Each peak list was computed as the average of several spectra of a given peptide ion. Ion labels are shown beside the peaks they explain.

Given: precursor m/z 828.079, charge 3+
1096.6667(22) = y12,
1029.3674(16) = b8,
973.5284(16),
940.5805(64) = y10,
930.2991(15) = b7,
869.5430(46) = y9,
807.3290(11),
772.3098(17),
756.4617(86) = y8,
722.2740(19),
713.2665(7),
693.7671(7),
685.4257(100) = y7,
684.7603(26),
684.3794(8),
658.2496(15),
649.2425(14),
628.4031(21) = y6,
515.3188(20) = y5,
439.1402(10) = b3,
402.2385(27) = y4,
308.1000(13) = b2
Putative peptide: FC[Carbamidomethyl]MFNDDVQGTAGVALAGLLGAVR, probability 0.99
PTMs: carbamidomethylation on C2; Calculated monoisotopic mass: 2481.2145 Da; Bonds covered: 12 of 23; Order not shown by the fragments: F1-C2, F4-D7, Q9-A12, G13-V14, G21-R24

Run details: Species sampled: Zea mays. Ions fragmented via CID.